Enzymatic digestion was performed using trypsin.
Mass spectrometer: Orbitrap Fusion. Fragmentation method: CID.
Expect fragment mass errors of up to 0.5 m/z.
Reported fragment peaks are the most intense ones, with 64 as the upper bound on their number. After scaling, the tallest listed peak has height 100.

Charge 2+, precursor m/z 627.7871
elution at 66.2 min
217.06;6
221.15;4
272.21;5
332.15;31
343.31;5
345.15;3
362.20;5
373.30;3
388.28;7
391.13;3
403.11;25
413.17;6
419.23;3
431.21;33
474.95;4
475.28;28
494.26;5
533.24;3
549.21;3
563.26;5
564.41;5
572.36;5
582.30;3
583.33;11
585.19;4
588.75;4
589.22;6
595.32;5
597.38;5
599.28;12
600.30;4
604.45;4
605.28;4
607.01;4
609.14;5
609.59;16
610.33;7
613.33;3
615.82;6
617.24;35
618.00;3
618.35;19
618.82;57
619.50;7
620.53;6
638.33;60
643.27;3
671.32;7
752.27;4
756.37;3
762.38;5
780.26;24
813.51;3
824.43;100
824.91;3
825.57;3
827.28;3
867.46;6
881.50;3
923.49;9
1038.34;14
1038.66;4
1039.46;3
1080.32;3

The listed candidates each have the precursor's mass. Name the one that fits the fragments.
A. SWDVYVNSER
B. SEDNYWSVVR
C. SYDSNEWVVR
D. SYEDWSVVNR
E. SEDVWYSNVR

Answer: E (SEDVWYSNVR). Match counts for b and y ions: 3 for A, 7 for B, 3 for C, 3 for D and 14 for E.

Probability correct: 99%
Peak identities:
  217.06 b2
  332.15 b3
  388.28 y3
  403.11 a4
  413.17 b4-H2O
  431.21 b4
  475.28 y4
  599.28 b5-H2O
  600.30 b5-H2O M+1
  617.24 b5
  618.82 parent-H2O^2+
  638.33 y5
  762.38 b6-H2O
  780.26 b6
  824.43 y6
  867.46 b7
  923.49 y7
  1038.34 y8